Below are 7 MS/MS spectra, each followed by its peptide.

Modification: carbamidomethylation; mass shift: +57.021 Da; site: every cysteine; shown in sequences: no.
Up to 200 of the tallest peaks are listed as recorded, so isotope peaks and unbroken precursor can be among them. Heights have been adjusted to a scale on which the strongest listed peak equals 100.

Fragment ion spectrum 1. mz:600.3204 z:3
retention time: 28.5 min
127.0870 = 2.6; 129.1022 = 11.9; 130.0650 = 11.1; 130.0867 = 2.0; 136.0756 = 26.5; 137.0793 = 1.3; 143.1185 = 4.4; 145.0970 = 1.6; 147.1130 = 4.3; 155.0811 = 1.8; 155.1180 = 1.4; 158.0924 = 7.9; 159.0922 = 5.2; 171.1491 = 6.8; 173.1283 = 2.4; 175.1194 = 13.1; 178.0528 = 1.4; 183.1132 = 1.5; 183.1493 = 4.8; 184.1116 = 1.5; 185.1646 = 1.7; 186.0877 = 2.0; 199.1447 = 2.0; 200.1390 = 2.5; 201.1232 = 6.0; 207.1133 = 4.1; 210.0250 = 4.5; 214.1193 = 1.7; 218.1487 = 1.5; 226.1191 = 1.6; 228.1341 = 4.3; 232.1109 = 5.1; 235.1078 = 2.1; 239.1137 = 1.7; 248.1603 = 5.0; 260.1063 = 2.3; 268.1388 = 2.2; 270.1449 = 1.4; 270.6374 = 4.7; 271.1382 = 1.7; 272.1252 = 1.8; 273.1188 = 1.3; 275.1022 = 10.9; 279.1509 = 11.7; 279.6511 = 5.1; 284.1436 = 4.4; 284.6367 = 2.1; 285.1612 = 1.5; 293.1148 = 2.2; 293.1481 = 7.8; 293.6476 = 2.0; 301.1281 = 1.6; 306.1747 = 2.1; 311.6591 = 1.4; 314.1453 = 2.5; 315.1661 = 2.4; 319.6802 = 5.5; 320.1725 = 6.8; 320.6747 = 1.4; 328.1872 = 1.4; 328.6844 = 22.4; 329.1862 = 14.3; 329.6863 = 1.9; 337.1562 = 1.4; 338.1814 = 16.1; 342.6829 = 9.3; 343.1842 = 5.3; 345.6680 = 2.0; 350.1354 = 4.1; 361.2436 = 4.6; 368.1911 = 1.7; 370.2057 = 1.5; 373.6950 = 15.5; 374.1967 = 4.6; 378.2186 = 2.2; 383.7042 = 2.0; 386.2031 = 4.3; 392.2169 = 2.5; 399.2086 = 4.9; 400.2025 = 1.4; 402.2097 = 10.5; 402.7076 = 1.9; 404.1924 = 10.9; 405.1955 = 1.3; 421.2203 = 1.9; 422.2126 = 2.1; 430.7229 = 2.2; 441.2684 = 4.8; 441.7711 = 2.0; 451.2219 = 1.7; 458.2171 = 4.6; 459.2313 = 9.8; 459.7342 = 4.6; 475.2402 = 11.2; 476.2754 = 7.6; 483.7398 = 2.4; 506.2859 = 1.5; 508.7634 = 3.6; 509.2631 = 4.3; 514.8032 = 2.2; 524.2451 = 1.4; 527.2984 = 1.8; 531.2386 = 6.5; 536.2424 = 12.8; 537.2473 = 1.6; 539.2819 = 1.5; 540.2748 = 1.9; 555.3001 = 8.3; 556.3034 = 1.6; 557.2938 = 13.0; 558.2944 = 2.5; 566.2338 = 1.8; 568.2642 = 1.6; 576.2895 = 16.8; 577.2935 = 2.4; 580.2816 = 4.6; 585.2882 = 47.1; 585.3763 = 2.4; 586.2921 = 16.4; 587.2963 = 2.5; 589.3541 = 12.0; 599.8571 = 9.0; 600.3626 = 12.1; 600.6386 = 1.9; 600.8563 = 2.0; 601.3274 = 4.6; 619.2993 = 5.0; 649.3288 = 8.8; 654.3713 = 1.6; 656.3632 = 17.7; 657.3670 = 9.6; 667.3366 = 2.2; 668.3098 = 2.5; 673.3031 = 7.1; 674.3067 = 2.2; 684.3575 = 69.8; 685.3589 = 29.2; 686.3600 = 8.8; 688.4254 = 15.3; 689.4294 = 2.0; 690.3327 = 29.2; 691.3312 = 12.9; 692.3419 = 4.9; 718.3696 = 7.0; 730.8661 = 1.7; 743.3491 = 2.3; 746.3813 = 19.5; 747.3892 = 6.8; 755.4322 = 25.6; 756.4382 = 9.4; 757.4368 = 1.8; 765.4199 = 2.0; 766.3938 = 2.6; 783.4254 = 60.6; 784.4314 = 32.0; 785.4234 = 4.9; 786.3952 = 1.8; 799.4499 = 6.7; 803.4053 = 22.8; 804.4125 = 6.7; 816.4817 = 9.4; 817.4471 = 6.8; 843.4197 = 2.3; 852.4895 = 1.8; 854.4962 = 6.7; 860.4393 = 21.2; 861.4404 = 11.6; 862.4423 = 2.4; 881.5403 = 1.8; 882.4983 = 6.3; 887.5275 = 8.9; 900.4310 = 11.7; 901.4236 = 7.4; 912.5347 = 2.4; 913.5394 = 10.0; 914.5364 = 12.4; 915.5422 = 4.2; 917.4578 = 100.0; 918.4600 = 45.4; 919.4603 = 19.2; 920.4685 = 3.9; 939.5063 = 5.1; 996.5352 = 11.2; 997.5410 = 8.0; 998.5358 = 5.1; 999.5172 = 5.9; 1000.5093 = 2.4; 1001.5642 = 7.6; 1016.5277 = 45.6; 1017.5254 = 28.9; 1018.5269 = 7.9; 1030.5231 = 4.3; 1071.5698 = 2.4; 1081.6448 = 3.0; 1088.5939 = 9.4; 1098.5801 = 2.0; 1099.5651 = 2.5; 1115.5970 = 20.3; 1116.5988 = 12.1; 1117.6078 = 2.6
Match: QRNWVVVGGLNTHYR
P(correct): 95%
PTMs: none; Bonds covered: 12 of 14; Organism: Homo sapiens; Precursor neutral mass: 1797.939 Da
Fragment ions: [(136.0756, "Imm-Y"), (137.0793, "Imm-Y+i"), (158.0924, "y1-17"), (159.0922, "Imm-W"), (171.1491, "int(VV-28)"), (175.1194, "y1"), (199.1447, "int(VV)"), (200.1390, "int(LN-28)"), (214.1193, "int(VGG)"), (228.1341, "int(LN)"), (239.1137, "int(TH)"), (268.1388, "b2-17"), (284.1436, "b4-18^2"), (284.6367, "b4-17^2"), (293.1481, "b4^2"), (293.6476, "b4^2+i"), (301.1281, "int(NW)"), (320.1725, "y2-18"), (337.1562, "y5-17^2"), (338.1814, "y2"), (342.6829, "b5^2"), (343.1842, "b5^2+i"), (345.6680, "y5^2"), (383.7042, "b6-17^2"), (386.2031, "int(GLNT)"), (392.2169, "b6^2"), (399.2086, "b3"), (402.2097, "y6^2"), (402.7076, "y6^2+i"), (422.2126, "y7-17^2"), (430.7229, "y7^2"), (458.2171, "y3-17"), (459.2313, "y8^2"), (459.7342, "y8^2+i"), (475.2402, "y3"), (508.7634, "y9^2"), (509.2631, "y9^2+i"), (557.2938, "a4"), (558.2944, "a4+i"), (568.2642, "b4-17"), (576.2895, "y4"), (577.2935, "y4+i"), (585.2882, "b4"), (586.2921, "b4+i"), (587.2963, "b4+2i"), (656.3632, "a5"), (657.3670, "a5+i"), (667.3366, "b5-17"), (673.3031, "y5-17"), (674.3067, "y5-17+i"), (684.3575, "b5"), (685.3589, "b5+i"), (686.3600, "b5+2i"), (690.3327, "y5"), (691.3312, "y5+i"), (755.4322, "a6"), (756.4382, "a6+i"), (757.4368, "a6+2i"), (765.4199, "b6-18"), (766.3938, "b6-17"), (783.4254, "b6"), (784.4314, "b6+i"), (786.3952, "y6-17"), (803.4053, "y6"), (804.4125, "y6+i"), (843.4197, "y7-17"), (854.4962, "a7"), (860.4393, "y7"), (861.4404, "y7+i"), (862.4423, "y7+2i"), (882.4983, "b7"), (900.4310, "y8-17"), (917.4578, "y8"), (918.4600, "y8+i"), (919.4603, "y8+2i"), (920.4685, "y8+3i"), (939.5063, "b8"), (996.5352, "b9"), (997.5410, "b9+i"), (998.5358, "b9+2i"), (1016.5277, "y9"), (1017.5254, "y9+i"), (1018.5269, "y9+2i"), (1098.5801, "y10-17"), (1115.5970, "y10"), (1116.5988, "y10+i"), (1117.6078, "y10+2i")]

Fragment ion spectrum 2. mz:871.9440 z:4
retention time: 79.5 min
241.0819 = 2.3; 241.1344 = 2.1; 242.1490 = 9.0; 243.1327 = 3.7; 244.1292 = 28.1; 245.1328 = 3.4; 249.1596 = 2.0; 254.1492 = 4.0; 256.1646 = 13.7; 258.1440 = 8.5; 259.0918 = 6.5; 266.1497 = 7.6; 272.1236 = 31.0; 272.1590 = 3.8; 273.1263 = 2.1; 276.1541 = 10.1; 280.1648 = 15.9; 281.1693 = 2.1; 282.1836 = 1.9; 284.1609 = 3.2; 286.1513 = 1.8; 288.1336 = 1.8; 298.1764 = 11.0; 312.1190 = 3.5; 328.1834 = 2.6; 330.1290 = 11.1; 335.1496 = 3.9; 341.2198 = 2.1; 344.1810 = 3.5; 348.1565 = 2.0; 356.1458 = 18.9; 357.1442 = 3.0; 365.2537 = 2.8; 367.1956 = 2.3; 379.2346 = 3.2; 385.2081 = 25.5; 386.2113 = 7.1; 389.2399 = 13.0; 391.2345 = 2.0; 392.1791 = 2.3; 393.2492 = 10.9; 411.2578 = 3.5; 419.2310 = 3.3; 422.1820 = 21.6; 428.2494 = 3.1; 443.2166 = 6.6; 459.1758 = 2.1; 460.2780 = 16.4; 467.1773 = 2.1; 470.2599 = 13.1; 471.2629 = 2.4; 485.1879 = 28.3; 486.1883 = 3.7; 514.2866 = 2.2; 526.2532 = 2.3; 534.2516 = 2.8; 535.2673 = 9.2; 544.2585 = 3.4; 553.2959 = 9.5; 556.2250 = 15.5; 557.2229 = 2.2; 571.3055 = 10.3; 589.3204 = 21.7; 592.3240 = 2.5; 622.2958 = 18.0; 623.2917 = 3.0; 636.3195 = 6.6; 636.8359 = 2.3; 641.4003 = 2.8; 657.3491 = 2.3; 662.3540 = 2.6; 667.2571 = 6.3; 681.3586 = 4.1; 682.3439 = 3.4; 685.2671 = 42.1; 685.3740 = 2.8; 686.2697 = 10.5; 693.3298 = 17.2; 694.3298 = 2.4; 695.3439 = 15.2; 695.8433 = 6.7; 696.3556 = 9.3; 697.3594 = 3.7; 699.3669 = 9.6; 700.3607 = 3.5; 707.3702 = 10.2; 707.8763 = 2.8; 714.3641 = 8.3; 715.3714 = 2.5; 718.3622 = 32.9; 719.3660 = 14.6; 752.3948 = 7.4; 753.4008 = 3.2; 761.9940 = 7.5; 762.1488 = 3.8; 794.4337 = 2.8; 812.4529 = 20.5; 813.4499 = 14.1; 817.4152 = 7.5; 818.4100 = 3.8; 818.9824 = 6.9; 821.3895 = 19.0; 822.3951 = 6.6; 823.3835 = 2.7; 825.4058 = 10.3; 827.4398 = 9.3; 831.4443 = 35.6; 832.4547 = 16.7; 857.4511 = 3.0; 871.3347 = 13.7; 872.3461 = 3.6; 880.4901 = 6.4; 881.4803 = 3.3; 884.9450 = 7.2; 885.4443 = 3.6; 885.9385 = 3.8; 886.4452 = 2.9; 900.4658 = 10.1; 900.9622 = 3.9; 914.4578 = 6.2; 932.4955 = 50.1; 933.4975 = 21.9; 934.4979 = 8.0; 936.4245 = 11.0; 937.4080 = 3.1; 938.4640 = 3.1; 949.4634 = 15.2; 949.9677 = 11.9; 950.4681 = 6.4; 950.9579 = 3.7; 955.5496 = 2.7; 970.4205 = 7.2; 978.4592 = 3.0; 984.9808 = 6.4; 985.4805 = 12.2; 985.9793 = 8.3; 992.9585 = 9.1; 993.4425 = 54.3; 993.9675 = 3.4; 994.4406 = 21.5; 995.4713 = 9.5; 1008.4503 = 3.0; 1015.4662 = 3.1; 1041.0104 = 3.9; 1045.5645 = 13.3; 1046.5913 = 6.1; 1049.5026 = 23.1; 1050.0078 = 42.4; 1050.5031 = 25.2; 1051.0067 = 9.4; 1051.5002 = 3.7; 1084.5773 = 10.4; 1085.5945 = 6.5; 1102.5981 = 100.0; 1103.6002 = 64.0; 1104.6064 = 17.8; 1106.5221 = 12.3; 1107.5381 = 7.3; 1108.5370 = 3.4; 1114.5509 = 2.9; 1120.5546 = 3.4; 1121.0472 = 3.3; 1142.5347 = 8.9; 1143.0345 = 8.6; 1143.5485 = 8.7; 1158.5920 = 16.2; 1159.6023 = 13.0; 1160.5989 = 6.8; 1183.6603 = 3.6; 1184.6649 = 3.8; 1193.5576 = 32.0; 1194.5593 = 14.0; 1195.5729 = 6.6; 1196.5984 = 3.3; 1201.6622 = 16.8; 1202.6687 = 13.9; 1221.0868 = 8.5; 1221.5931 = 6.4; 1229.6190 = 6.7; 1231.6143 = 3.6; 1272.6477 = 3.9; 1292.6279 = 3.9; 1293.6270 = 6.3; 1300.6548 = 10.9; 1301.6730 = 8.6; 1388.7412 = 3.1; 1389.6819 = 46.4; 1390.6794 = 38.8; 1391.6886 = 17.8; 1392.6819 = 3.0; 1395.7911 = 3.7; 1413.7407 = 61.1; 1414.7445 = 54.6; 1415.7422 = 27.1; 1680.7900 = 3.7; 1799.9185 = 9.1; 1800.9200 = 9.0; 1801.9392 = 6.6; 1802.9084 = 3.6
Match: AAIYDKYKEFAIPEEEAEWVGLTLEEAIEK
P(correct): 99%
PTMs: none; Bonds covered: 22 of 29; Organism: Homo sapiens; Precursor neutral mass: 3483.747 Da
Fragment ions: [(254.1492, "int(GLT-18)"), (256.1646, "b3"), (258.1440, "y2-18"), (272.1590, "int(GLT)"), (276.1541, "y2"), (312.1190, "int(EEA-18)"), (330.1290, "int(EEA)"), (344.1810, "int(TLE)"), (348.1565, "int(EFA)"), (356.1458, "int(PEE)"), (389.2399, "y3"), (391.2345, "a4"), (392.1791, "int(IYD)"), (419.2310, "b4"), (460.2780, "y4"), (485.1879, "int(PEEE)"), (486.1883, "int(PEEE)+i"), (514.2866, "y9-18^2"), (534.2516, "b5"), (556.2250, "int(PEEEA)"), (557.2229, "int(PEEEA)+i"), (571.3055, "y5-18"), (589.3204, "y5"), (592.3240, "y11-18^2"), (662.3540, "b6"), (685.2671, "int(PEEEAE)"), (685.3740, "y12-18^2"), (686.2697, "int(PEEEAE)+i"), (700.3607, "y6-18"), (707.3702, "b12^2"), (707.8763, "b12^2+i"), (718.3622, "y6"), (719.3660, "y6+i"), (825.4058, "b7"), (831.4443, "y7"), (832.4547, "y7+i"), (884.9450, "b15^2"), (885.4443, "b15^2+i"), (885.9385, "b15^2+2i"), (886.4452, "b15^2+3i"), (914.4578, "y16-18^2"), (932.4955, "y8"), (933.4975, "y8+i"), (934.4979, "y8+2i"), (949.4634, "b16^2"), (949.9677, "b16^2+i"), (950.4681, "b16^2+2i"), (984.9808, "b17^2"), (985.4805, "b17^2+i"), (985.9793, "b17^2+2i"), (1045.5645, "y9"), (1049.5026, "b18^2"), (1050.0078, "b18^2+i"), (1050.5031, "b18^2+2i"), (1051.0067, "b18^2+3i"), (1084.5773, "y10-18"), (1102.5981, "y10"), (1103.6002, "y10+i"), (1104.6064, "y10+2i"), (1142.5347, "b19^2"), (1143.0345, "b19^2+i"), (1183.6603, "y11-18"), (1184.6649, "y11-18+i"), (1201.6622, "y11"), (1202.6687, "y11+i"), (1229.6190, "b10"), (1300.6548, "b11"), (1413.7407, "b12"), (1414.7445, "b12+i"), (1415.7422, "b12+2i")]

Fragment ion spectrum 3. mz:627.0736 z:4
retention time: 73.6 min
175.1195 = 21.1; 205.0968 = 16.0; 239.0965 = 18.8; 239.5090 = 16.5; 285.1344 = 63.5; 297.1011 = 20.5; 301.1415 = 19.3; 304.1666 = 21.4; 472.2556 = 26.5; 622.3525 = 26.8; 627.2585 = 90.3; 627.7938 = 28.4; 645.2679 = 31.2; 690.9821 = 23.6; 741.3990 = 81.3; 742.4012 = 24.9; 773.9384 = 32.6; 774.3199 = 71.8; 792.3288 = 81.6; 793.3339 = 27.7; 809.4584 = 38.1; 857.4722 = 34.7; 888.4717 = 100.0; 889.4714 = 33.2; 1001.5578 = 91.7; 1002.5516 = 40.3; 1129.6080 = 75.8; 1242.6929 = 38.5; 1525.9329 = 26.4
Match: HFTDGSFPAGFVLQLFSHTQLR
P(correct): 90%
PTMs: none; Bonds covered: 9 of 21; Organism: Homo sapiens; Precursor neutral mass: 2504.265 Da
Fragment ions: [(175.1195, "y1"), (205.0968, "int(GF)"), (285.1344, "b2"), (304.1666, "int(GFV)"), (472.2556, "int(PAGFV)"), (645.2679, "b6"), (741.3990, "y6"), (742.4012, "y6+i"), (774.3199, "b7-18"), (792.3288, "b7"), (793.3339, "b7+i"), (857.4722, "y15^2"), (888.4717, "y7"), (889.4714, "y7+i"), (1001.5578, "y8"), (1129.6080, "y9"), (1242.6929, "y10")]

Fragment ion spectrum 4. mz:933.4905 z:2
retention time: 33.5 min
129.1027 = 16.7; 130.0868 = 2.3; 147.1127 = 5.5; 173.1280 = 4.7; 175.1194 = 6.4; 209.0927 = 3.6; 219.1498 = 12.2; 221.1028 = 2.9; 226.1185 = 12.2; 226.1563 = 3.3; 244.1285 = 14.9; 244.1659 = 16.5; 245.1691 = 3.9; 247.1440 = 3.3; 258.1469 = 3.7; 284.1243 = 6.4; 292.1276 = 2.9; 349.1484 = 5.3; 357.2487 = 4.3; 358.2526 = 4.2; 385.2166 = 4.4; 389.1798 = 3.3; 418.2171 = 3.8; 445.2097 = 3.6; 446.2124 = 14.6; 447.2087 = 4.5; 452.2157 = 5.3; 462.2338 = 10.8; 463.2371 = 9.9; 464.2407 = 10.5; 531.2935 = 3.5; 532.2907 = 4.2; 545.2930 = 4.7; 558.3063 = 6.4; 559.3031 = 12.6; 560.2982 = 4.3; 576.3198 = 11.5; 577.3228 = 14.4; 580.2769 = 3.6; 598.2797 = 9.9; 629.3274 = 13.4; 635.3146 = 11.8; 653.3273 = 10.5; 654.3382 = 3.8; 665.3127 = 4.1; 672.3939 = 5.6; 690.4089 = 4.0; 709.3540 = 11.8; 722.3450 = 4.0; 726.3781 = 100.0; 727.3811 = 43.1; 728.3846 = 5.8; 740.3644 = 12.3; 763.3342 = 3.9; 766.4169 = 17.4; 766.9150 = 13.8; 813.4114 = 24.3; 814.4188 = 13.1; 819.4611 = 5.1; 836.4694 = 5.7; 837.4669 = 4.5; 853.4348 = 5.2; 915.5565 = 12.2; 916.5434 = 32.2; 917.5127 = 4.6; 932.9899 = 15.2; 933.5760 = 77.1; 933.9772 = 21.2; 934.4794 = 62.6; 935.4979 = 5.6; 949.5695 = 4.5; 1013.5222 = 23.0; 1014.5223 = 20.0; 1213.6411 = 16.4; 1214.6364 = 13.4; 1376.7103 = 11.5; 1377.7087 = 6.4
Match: FVDKYSISLSPPEQQK
P(correct): 99%
PTMs: none; Bonds covered: 9 of 15; Organism: Homo sapiens; Precursor neutral mass: 1864.966 Da
Fragment ions: [(129.1027, "y1-18"), (130.0868, "y1-17"), (147.1127, "y1"), (219.1498, "a2"), (244.1285, "int(DK)"), (247.1440, "b2"), (258.1469, "y2-17"), (385.2166, "y3-18"), (452.2157, "int(PPEQ)"), (462.2338, "b8-17^2"), (629.3274, "y5"), (635.3146, "b5-18"), (653.3273, "b5"), (709.3540, "y6-17"), (722.3450, "b6-18"), (726.3781, "y6"), (727.3811, "y6+i"), (728.3846, "y6+2i"), (740.3644, "b6"), (813.4114, "y7"), (814.4188, "y7+i"), (853.4348, "b7"), (1013.5222, "y9"), (1014.5223, "y9+i"), (1213.6411, "y11"), (1214.6364, "y11+i"), (1376.7103, "y12"), (1377.7087, "y12+i")]

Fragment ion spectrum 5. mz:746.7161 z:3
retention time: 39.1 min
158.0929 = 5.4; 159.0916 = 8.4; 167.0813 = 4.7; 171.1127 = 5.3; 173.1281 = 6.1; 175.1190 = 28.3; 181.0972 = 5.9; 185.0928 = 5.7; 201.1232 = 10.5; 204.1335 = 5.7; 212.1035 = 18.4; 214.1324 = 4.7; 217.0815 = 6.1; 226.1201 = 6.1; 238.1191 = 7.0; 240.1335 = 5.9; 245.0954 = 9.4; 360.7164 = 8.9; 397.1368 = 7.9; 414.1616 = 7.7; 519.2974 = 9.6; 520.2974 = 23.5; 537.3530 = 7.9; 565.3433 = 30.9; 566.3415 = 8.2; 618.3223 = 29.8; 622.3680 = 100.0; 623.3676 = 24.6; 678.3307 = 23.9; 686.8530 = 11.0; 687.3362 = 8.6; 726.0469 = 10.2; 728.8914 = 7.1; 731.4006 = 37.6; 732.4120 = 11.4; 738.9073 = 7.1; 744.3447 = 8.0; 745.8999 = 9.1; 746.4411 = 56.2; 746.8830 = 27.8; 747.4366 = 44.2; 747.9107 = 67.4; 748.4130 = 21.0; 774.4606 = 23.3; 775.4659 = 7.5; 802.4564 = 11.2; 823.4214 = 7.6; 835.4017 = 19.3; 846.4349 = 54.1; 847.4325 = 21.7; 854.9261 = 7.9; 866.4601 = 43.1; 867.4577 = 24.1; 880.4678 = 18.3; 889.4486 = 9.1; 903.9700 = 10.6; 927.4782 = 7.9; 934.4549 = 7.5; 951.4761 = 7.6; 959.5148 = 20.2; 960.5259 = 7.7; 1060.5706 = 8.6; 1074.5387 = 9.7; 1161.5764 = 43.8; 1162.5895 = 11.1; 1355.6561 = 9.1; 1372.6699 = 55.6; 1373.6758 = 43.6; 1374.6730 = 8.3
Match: RTPPLGPM(+15.99)PNSDIDLSNLER
P(correct): 99%
PTMs: oxidation on M8; Bonds covered: 10 of 19; Organism: Homo sapiens; Precursor neutral mass: 2237.126 Da
Fragment ions: [(158.0929, "y1-17"), (171.1127, "int(LG)"), (173.1281, "int(LS-28)"), (175.1190, "y1"), (201.1232, "int(LS)"), (212.1035, "int(PN)"), (245.0954, "int(PM(+15.99))"), (414.1616, "int(PNSD)"), (537.3530, "a5"), (565.3433, "b5"), (566.3415, "b5+i"), (618.3223, "y5"), (622.3680, "b6"), (623.3676, "b6+i"), (678.3307, "y12-17^2"), (731.4006, "y6"), (802.4564, "b8-64"), (846.4349, "y7"), (847.4325, "y7+i"), (866.4601, "b8"), (867.4577, "b8+i"), (959.5148, "y8"), (960.5259, "y8+i"), (1074.5387, "y9"), (1161.5764, "y10"), (1162.5895, "y10+i"), (1355.6561, "y12-17"), (1372.6699, "y12"), (1373.6758, "y12+i"), (1374.6730, "y12+2i")]

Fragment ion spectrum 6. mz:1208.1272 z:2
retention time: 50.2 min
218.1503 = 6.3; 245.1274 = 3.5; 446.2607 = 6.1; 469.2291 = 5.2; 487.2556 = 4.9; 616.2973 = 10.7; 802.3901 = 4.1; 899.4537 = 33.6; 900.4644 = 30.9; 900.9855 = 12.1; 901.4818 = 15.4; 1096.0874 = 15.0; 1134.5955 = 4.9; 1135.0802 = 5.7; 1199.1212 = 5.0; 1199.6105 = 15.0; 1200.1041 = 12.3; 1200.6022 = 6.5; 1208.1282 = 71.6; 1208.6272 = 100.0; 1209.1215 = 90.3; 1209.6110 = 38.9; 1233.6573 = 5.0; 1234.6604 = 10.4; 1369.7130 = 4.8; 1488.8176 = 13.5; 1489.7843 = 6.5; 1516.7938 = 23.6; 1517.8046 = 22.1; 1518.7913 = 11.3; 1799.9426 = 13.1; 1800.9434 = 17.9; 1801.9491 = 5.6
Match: FPLEEPGPRPLPWPPGSDEVAK
P(correct): 90%
PTMs: none; Bonds covered: 10 of 21; Organism: Homo sapiens; Precursor neutral mass: 2414.240 Da
Fragment ions: [(218.1503, "y2"), (245.1274, "b2"), (446.2607, "y4"), (469.2291, "int(PLEE)"), (487.2556, "b4"), (616.2973, "b5"), (802.3901, "y8"), (899.4537, "y9"), (900.4644, "y9+i"), (1134.5955, "y21^2"), (1135.0802, "b21^2"), (1199.1212, "p-18^2"), (1199.6105, "p-17^2"), (1200.1041, "p-17^2+i"), (1200.6022, "p-17^2+2i"), (1208.1282, "p^2"), (1208.6272, "p^2+i"), (1209.1215, "p^2+2i"), (1233.6573, "b11"), (1516.7938, "b13"), (1517.8046, "b13+i"), (1799.9426, "y17"), (1800.9434, "y17+i"), (1801.9491, "y17+2i")]

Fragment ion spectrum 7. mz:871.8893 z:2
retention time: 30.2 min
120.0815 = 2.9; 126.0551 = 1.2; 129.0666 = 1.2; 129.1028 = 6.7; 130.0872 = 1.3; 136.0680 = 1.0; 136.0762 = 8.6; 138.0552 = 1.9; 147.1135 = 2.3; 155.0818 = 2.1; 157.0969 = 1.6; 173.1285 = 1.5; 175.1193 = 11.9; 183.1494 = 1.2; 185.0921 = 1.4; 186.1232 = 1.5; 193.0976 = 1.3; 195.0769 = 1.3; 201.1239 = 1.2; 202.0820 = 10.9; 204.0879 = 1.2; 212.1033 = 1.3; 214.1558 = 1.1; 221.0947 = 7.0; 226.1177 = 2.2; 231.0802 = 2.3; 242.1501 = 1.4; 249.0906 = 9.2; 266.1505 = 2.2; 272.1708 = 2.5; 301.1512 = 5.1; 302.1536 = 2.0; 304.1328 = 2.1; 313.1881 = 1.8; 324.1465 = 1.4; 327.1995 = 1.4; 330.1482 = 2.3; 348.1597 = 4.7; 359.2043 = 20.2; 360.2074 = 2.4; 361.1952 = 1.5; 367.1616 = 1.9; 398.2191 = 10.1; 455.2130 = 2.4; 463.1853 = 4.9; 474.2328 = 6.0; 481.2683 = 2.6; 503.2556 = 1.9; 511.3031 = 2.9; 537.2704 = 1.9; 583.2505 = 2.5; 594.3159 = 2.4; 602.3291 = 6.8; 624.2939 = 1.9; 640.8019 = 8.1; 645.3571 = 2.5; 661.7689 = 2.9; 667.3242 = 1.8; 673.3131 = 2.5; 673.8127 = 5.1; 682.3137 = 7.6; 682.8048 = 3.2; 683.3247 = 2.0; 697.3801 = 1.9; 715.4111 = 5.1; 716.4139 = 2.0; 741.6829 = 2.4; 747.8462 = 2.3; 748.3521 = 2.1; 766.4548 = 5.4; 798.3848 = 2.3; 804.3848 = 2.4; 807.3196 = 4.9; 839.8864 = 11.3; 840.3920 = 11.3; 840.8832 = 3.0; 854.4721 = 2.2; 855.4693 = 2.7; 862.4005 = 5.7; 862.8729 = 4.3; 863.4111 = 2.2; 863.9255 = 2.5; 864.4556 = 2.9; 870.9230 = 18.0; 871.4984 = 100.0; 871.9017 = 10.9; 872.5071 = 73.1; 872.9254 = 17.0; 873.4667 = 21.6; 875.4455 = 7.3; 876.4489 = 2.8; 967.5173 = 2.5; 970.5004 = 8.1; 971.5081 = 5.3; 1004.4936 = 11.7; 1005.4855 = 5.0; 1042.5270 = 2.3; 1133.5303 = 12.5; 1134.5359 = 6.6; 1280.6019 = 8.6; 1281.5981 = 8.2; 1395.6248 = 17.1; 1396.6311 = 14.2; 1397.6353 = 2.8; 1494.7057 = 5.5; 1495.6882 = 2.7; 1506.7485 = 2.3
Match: M(+15.99)TVDFEECLKDSPR
P(correct): 99%
PTMs: oxidation on M1; Bonds covered: 13 of 13; Organism: Homo sapiens; Precursor neutral mass: 1741.764 Da
Fragment ions: [(120.0815, "Imm-F"), (173.1285, "int(TV-28)"), (175.1193, "y1"), (185.0921, "b2-64"), (201.1239, "int(TV)"), (221.0947, "a2"), (231.0802, "b2-18"), (249.0906, "b2"), (272.1708, "y2"), (330.1482, "b3-18"), (348.1597, "b3"), (359.2043, "y3"), (360.2074, "y3+i"), (463.1853, "b4"), (474.2328, "y4"), (602.3291, "y5"), (640.8019, "y10^2"), (715.4111, "y6"), (716.4139, "y6+i"), (747.8462, "y12^2"), (748.3521, "y12^2+i"), (798.3848, "y13^2"), (862.8729, "p-18^2"), (875.4455, "y7"), (876.4489, "y7+i"), (1004.4936, "y8"), (1133.5303, "y9"), (1134.5359, "y9+i"), (1280.6019, "y10"), (1281.5981, "y10+i"), (1395.6248, "y11"), (1396.6311, "y11+i"), (1397.6353, "y11+2i"), (1494.7057, "y12")]

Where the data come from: Organism: Homo sapiens. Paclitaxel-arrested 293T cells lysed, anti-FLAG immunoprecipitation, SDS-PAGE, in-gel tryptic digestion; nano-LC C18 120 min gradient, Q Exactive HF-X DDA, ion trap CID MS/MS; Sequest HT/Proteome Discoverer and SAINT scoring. Sample details: strain: HEK293T; material: cells; treatment: paclitaxel (mitotic arrest); time: mitosis; medium: DMEM with 10% fetal bovine serum; extract: anti-FLAG immunoprecipitation, in-gel digest. Proteins were proteolysed with trypsin. Fragmentation technique: HCD.